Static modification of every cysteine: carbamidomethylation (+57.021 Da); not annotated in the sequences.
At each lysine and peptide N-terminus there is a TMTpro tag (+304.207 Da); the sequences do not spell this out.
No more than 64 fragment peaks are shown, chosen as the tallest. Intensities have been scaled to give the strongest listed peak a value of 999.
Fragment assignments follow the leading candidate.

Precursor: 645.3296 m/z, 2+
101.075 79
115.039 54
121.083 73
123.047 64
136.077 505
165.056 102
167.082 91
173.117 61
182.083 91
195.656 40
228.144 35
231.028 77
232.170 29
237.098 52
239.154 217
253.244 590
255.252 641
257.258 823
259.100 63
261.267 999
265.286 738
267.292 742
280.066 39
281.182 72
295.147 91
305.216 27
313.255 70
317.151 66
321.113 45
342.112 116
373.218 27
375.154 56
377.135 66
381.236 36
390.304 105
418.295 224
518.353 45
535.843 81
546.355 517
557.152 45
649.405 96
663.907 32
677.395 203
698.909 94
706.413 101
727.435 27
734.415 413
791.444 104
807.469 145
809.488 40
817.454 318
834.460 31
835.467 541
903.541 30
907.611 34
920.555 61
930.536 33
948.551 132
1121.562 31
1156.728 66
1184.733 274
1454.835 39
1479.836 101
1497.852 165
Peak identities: y1 +Y (182.083), y2 +C (342.112), b1 +I (418.295), b2 +Q (546.355), b3 +M (677.395), b4 +G (734.415), b5 +T (835.467), b6 +L (948.551), b5-H2O (817.454), b6-H2O (930.536), a1 (390.304), a2 (518.353), a3 (649.405), a5 (807.469), a6 (920.555), immonium Y (136.077), tag ion (305.216)
Leading candidate: IQMGTLCY - 99%
Calculated monoisotopic mass: 1288.6480 Da | Error: -2.6 ppm | Bond coverage: 7 of 7 | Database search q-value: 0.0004 | Order not fixed by the main ion series: none

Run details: The origin of the sample is Cricetulus griseus. Recorded for this sample: run type: fraction series; strain: CHO-K1 GS; material: cells; extract: tryptic peptides, high pH reversed-phase fraction; fraction: fraction 3. Digestion enzyme: trypsin. Spectra from timsTOF Pro.